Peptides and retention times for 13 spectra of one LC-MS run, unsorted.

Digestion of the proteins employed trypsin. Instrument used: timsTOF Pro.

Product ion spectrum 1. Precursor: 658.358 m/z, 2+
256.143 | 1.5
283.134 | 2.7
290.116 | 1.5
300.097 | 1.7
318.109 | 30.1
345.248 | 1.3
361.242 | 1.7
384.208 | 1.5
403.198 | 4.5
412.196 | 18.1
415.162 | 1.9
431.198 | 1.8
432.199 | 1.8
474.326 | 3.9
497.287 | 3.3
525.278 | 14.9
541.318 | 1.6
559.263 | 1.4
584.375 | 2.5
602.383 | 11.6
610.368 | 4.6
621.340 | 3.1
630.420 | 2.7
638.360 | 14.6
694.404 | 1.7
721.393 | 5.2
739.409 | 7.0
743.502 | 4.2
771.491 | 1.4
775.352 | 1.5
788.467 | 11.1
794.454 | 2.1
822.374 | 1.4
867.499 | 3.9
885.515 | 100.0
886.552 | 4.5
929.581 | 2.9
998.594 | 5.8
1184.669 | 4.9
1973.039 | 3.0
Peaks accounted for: y3 +LTK 361.242 | y4 +L 474.326 | y5 +Q 602.383 | y6 +W 788.467 | y7 +P 885.515 | y8 +I 998.594 | y10 +GE 1184.669 | b3 +MGE 318.109 | b4 +I 431.198 | y5-H2O 584.375 | y7-H2O 867.499 | b3-H2O 300.097 | a3 290.116 | a4 403.198 | int(PWQ) 412.196 | int(IPWQ) 525.278 | int(PWQLL) 638.360 | int(PWQLLT) 739.409
Best hit: MGEIPWQLLTK (99%)
RT: 79.5 min

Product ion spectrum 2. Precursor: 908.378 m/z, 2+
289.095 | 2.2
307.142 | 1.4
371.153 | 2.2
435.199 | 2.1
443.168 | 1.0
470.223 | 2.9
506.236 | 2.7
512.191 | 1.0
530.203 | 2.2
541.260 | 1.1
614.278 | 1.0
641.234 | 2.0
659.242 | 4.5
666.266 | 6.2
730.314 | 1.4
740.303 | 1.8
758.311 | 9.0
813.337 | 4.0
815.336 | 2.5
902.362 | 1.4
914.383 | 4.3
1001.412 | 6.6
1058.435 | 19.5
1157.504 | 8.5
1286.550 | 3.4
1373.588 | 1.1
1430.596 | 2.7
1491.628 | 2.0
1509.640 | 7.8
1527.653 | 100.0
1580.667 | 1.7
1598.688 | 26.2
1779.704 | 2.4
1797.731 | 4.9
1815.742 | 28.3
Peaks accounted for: y2 +C[+57.0215]K 307.142 | y3 +Q 435.199 | y4 +A 506.236 | y5 +C[+57.0215] 666.266 | y6 +F 813.337 | y7 +T 914.383 | y8 +S 1001.412 | y9 +G 1058.435 | y10 +V 1157.504 | y11 +E 1286.550 | y12 +S 1373.588 | y13 +G 1430.596 | y14 +P 1527.653 | y15 +A 1598.688 | b3 +GC[+57.0215]A 289.095 | b5 +PG 443.168 | b6 +S 530.203 | b7 +E 659.242 | b8 +V 758.311 | b9 +G 815.336 | b10 +S 902.362 | y14-H2O 1509.640 | y15-H2O 1580.667 | b6-H2O 512.191 | b7-H2O 641.234 | b8-H2O 740.303 | a8 730.314 | parent 1815.742 | int(PGSE) 371.153 | int(PGSEV) 470.223
Best hit: GC[+57.0215]APGSEVGSTFC[+57.0215]AQC[+57.0215]K (99%)
RT: 35.0 min

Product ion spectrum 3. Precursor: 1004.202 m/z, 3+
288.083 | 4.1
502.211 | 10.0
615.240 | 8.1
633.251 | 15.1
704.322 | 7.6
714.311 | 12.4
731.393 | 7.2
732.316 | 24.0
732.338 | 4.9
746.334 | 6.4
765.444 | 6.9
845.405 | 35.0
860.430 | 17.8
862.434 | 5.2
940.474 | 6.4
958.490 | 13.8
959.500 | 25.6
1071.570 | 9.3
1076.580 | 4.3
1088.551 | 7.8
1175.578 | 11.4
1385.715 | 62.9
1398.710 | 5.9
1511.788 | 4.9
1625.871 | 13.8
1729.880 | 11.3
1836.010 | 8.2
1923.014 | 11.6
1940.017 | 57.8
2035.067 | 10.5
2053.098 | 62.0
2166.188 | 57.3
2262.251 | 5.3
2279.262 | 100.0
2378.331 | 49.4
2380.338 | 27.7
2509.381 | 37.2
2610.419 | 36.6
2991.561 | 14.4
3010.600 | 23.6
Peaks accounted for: y6 731.393 | y7 +E 860.430 | y8 +V 959.500 | y9 +E 1088.551 | y10 +S 1175.578 | y12 +PL 1385.715 | y15 +KDT 1729.880 | y17 +PL 1940.017 | y18 +L 2053.098 | y19 +I 2166.188 | y20 +L 2279.262 | y21 +V 2378.331 | y22 +M 2509.381 | y23 +T 2610.419 | b3 +GDD 288.083 | b5 +IT 502.211 | b6 +M 633.251 | b7 +V 732.316 | b8 +L 845.405 | b9 +I 958.490 | b10 +L 1071.570 | b15 1625.871 | b17 +PL 1836.010 | y20-NH3 2262.251 | b6-H2O 615.240 | b7-H2O 714.311 | b9-H2O 940.474 | b19-NH3 2035.067 | a7 704.322
Best hit: GDDITMVLILPLKDTPLSEVEENLDLK (99%)
RT: 99.0 min

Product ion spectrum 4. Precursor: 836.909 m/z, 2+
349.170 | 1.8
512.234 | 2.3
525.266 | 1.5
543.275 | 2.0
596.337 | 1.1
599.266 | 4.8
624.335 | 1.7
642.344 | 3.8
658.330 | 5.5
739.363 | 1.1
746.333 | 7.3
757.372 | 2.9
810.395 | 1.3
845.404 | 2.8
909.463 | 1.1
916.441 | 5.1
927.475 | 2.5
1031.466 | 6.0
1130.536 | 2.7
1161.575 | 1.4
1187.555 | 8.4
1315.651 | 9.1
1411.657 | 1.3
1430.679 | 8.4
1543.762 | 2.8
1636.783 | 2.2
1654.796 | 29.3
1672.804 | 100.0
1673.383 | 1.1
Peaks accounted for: y3 +SDK 349.170 | y4 +Y 512.234 | y5 +S 599.266 | y6 +F 746.333 | y7 +V 845.404 | y8 +A 916.441 | y9 +D 1031.466 | y10 +V 1130.536 | y11 +G 1187.555 | y12 +K 1315.651 | y12^2+ 658.330 | y13 +D 1430.679 | y14 +L 1543.762 | b5 543.275 | b6 +V 642.344 | b7 +D 757.372 | b9 +AV 927.475 | b11 +FS 1161.575 | b5-H2O 525.266 | b6-H2O 624.335 | b7-H2O 739.363 | b8-H2O 810.395 | b9-H2O 909.463 | parent 1672.804
Best hit: ELDKGVDAVFSYSDK (99%)
RT: 53.8 min

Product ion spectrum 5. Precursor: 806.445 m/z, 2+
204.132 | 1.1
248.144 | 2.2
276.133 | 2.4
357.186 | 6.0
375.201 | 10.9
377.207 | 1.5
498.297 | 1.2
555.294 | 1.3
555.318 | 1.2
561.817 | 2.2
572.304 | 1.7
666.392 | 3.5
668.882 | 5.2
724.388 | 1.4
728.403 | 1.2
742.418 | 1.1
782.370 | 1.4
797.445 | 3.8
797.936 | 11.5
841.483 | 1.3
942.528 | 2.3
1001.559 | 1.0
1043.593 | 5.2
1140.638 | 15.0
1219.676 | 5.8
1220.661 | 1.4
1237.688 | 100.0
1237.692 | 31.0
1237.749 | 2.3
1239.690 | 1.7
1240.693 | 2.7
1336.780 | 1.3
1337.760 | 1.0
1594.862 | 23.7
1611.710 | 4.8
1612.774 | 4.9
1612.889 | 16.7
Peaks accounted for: y5 572.304 | y6 +R 728.403 | y7 +L 841.483 | y8 +T 942.528 | y9 +T 1043.593 | y10 +P 1140.638 | y11 +P 1237.688 | y12 +V 1336.780 | y13^2+ +F 742.418 | b2 +QF 276.133 | b3 +V 375.201 | b12^2+ 668.882 | y10-H2O^2+ 561.817 | y11-H2O 1219.676 | y11-NH3 1220.661 | b3-H2O 357.186 | b13-H2O^2+ 724.388 | a2 248.144 | parent-H2O^2+ 797.445 | parent-NH3^2+ 797.936 | int(PPTTLR) 666.392
Best hit: QFVPPTTLRPAQEK (99%)
RT: 37.8 min

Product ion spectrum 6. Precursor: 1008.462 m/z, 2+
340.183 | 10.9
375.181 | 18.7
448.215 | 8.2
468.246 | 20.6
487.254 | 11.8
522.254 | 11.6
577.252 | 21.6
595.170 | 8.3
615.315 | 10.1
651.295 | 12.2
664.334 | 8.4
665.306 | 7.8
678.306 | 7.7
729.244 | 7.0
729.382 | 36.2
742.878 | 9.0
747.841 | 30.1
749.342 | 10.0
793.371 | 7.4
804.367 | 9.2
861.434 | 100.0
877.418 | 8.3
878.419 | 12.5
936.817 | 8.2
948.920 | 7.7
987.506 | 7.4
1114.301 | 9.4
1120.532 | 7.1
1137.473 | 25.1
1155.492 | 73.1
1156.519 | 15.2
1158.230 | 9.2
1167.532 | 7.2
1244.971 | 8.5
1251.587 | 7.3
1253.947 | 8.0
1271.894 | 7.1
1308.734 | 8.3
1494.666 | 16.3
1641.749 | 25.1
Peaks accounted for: y3 +LEN 375.181 | y4 +F 522.254 | y5 +E 651.295 | y7 +PL 861.434 | y10 +DFQ 1251.587 | b4 448.215 | b5 +E 577.252 | b6 +T 678.306 | b10 1155.492 | b13 +PLE 1494.666 | b14 +F 1641.749 | b10-H2O 1137.473 | int(PLE) 340.183 | int(QPLE) 468.246 | int(PLEF) 487.254 | int(PLEFLE) 729.382
Best hit: YLGNETSDFQPLEFLEN (99%)
RT: 95.5 min

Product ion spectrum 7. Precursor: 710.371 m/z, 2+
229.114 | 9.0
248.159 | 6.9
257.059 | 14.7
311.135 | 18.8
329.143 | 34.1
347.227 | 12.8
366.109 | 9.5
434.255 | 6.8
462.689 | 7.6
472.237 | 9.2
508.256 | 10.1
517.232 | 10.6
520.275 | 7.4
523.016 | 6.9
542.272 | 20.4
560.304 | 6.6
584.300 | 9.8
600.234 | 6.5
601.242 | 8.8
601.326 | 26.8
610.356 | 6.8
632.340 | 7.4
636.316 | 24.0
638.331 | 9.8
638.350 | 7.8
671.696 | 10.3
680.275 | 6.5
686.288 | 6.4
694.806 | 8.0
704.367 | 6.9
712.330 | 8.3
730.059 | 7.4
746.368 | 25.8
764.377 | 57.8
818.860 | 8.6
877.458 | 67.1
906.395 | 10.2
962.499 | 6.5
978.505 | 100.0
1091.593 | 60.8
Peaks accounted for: y2 +TK 248.159 | y3 +V 347.227 | y4 +S 434.255 | y6 +SD 636.316 | y7 +Q 764.377 | y8 +I 877.458 | y9 +T 978.505 | y10 +L 1091.593 | b3 +EAQ 329.143 | y7-H2O 746.368 | y11-H2O^2+ 601.326 | b3-H2O 311.135 | b6-H2O 638.350
Best hit: EAQLTIQSDSVTK (99%)
RT: 34.1 min

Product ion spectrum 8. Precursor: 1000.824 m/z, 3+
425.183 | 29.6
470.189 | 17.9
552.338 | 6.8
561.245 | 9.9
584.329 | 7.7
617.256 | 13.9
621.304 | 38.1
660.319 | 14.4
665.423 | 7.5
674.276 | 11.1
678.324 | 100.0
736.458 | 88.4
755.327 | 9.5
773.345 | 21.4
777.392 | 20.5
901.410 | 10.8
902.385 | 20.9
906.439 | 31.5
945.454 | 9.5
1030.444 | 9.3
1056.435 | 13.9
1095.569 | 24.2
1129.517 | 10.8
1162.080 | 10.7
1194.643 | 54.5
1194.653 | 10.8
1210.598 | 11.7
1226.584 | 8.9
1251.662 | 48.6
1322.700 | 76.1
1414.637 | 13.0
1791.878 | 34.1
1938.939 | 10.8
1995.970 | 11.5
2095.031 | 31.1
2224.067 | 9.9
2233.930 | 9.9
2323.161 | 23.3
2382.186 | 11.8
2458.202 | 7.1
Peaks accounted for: y3 +C[+57.0215]FV 425.183 | y5 +PV 621.304 | y6 +G 678.324 | y7 +V 777.392 | y8 +E 906.439 | b5 552.338 | b6 +I 665.423 | b7 +A 736.458 | b10 +PM[+15.9949]D 1095.569 | b11 +V 1194.643 | b12 +G 1251.662 | b13 +A 1322.700 | b17 1791.878 | b18 +F 1938.939 | b19 +G 1995.970 | b20 +V 2095.031 | b21 +E 2224.067 | b22 +V 2323.161 | int(PDQE) 470.189 | int(PDQEF) 617.256 | int(PDQEFG) 674.276
Best hit: LPIIDIAPM[+15.9949]DVGAPDQEFGVEVGPVC[+57.0215]FV (99%)
RT: 100.4 min

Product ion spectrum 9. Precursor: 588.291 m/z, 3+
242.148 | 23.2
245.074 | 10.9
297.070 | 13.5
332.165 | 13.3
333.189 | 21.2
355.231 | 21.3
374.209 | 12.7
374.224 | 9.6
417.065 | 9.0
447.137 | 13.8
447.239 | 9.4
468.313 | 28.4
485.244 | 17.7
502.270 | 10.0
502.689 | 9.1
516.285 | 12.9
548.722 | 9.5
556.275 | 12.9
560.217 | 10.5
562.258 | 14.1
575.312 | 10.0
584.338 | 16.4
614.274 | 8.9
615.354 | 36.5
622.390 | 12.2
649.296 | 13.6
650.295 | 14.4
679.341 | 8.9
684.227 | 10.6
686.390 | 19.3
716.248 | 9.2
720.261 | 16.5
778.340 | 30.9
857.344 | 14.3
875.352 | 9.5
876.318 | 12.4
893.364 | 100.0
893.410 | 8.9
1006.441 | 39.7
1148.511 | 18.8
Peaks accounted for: y2 +WK 333.189 | y3 +N 447.239 | y4 +D 562.258 | y5 +S 649.296 | y6 +E 778.340 | y7 +D 893.364 | y8 +L 1006.441 | y10 +AA 1148.511 | b2 +LQ 242.148 | b3 +I 355.231 | b4 +I 468.313 | b5 +M[+15.9949] 615.354 | b6 +A 686.390 | y7-H2O 875.352 | y7-NH3 876.318 | b6-CH4SO 622.390 | int(DE) 245.074 | int(IIM[+15.9949]) 374.209 | int(QIIM[+15.9949]) 502.270
Best hit: LQIIM[+15.9949]AALDESDNWK (99%)
RT: 77.9 min

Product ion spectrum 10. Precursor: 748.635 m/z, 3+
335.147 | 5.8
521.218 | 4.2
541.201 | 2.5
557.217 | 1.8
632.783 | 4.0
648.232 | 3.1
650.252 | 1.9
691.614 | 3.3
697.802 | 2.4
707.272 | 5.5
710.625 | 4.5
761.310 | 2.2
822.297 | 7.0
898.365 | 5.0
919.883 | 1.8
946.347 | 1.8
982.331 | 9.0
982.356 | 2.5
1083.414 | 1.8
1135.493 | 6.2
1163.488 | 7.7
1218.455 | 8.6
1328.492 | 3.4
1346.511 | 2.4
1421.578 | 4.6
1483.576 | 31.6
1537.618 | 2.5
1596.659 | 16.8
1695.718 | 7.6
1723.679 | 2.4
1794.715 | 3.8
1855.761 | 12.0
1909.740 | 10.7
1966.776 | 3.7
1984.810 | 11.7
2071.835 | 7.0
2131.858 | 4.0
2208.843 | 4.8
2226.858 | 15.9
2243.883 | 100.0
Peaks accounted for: y2 +C[+57.0215]R 335.147 | y4 +AD 521.218 | y5 +E 650.252 | y6 +G 707.272 | y7 +D 822.297 | y8 +C[+57.0215] 982.331 | y9^2+ +V 541.201 | y10 +H 1218.455 | y11 +Q 1346.511 | y12 +H 1483.576 | y13 +L 1596.659 | y14 +V 1695.718 | y15 +C[+57.0215] 1855.761 | y16 +E 1984.810 | y17 +S 2071.835 | b6 648.232 | b7 +L 761.310 | b8 +H 898.365 | b10 +QH 1163.488 | b13 +VC[+57.0215]D 1537.618 | b15 +GE 1723.679 | b16 +A 1794.715 | b17 +D 1909.740 | y11-H2O 1328.492 | y15-NH3^2+ 919.883 | y16-H2O 1966.776 | a10 1135.493 | parent 2243.883
Best hit: DGSEC[+57.0215]VLHQHVC[+57.0215]DGEADC[+57.0215]R (99%)
RT: 24.9 min

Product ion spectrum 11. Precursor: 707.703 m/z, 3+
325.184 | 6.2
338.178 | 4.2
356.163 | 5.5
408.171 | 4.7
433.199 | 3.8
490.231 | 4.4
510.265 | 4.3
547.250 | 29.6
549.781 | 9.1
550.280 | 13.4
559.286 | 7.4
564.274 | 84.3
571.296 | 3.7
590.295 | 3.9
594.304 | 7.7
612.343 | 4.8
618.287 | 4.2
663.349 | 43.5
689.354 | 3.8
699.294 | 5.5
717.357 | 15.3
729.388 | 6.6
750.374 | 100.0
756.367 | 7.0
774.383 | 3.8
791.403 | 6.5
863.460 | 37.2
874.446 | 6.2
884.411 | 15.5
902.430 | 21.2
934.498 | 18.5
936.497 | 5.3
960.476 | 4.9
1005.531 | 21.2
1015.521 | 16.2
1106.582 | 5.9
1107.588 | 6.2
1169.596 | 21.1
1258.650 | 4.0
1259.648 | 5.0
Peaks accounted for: y2 +YR 338.178 | y4 +PE 564.274 | y5 +V 663.349 | y6 +S 750.374 | y7 +L 863.460 | y8 +A 934.498 | y9 +A 1005.531 | y10 +T 1106.582 | b7 717.357 | b8 +G 774.383 | b9 +Q 902.430 | b10 +I 1015.521 | b13 +TAA 1258.650 | y4-NH3 547.250 | b6-H2O 571.296 | b8-H2O 756.367 | b9-H2O 884.411 | b12-H2O 1169.596 | a9 874.446 | y10 iso1 1107.588 | b13 iso1 1259.648
Best hit: VGFDGLQGQITAALSVPEYR (99%)
RT: 87.6 min

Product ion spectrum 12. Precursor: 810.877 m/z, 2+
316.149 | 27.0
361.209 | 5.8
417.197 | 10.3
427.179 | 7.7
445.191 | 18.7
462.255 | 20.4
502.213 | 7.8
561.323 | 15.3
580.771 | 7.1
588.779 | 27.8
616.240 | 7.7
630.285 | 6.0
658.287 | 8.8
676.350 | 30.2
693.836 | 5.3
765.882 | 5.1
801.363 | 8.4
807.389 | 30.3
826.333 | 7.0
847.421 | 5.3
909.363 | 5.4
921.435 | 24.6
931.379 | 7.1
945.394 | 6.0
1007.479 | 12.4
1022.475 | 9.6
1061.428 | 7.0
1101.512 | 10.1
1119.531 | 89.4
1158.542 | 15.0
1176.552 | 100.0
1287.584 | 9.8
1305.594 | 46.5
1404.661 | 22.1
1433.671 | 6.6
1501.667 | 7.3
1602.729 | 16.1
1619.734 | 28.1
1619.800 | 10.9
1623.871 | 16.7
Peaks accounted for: y3 +DVK 361.209 | y4 +T 462.255 | y5 +V 561.323 | y6 +D 676.350 | y7 +M 807.389 | y8 +N 921.435 | y9 +T 1022.475 | y10 +P 1119.531 | y11 +G 1176.552 | y11^2+ 588.779 | y12 +E 1305.594 | y13 +V 1404.661 | b3 +TDV 316.149 | b4 +E 445.191 | b5 +G 502.213 | b9 945.394 | y10-H2O 1101.512 | y11-H2O 1158.542 | y12-H2O 1287.584 | y13-H2O^2+ 693.836 | y14-H2O 1501.667 | b4-H2O 427.179 | a4 417.197 | int(PTNMDV) 658.287
Best hit: TDVEGPTNMDVTDVK (99%)
RT: 44.5 min

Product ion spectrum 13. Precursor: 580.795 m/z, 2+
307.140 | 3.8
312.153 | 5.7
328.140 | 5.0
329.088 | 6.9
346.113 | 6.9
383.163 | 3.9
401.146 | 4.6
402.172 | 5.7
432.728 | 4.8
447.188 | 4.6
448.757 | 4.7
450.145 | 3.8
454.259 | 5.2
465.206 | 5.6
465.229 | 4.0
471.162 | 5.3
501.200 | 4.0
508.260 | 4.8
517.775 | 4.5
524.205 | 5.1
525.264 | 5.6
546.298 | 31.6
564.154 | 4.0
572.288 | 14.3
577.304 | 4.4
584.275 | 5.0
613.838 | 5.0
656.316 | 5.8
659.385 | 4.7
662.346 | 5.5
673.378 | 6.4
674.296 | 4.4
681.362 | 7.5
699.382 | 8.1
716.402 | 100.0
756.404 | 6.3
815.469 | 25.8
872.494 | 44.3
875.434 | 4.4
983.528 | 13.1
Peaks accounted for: y5 546.298 | y6 +L 659.385 | y7 +G 716.402 | y8 +V 815.469 | y9 +G 872.494 | b3 +C[+57.0215]QG 346.113 | y7-NH3 699.382 | y10-NH3 983.528 | b3-NH3 329.088 | parent-NH3^2+ 572.288
Best hit: C[+57.0215]QGVGLGTNVR (99%)
RT: 24.0 min